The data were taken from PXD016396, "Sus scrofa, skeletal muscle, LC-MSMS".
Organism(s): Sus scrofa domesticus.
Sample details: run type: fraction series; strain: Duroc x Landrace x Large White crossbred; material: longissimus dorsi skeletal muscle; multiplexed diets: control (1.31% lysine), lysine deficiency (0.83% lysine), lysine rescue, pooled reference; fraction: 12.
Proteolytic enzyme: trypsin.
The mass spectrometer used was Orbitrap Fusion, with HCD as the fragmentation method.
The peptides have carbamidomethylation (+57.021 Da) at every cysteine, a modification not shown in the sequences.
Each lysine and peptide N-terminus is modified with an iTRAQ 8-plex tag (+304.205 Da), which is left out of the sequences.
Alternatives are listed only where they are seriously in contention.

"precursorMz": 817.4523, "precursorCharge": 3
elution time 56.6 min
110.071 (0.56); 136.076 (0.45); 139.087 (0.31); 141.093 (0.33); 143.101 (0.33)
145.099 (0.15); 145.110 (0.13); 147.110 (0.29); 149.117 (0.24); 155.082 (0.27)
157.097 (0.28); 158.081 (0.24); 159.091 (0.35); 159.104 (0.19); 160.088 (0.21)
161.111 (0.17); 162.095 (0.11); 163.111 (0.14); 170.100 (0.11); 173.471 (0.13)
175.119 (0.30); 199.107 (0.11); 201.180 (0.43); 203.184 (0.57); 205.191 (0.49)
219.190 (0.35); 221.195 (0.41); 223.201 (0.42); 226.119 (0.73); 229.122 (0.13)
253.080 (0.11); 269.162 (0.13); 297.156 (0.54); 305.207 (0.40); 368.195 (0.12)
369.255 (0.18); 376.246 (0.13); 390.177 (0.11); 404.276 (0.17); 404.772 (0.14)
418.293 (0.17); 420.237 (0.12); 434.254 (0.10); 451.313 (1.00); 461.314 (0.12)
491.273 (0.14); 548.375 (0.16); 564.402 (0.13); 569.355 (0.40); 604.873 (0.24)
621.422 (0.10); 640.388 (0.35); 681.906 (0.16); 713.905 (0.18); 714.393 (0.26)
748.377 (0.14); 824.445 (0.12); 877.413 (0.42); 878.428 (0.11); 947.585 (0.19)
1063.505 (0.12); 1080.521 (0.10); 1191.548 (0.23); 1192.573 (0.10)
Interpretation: KAITDAAM(ox)MAEELK
Certainty: 0.85
Alternative assignments: anything else (prob. 0.15)
Precursor mass error: -13.8 ppm; Neutral mass: 2449.335 Da; Order taken from the database: T4-D5, M9-E12
Annotated peaks:
ion	m/z
y1	451.313
cleaved tag	305.207
b5^2	569.355
b7^2	640.388
b6^2	604.873
b1^2	369.255
b8^2	713.905
b2^2	404.772
y2	564.402
b3^2	461.314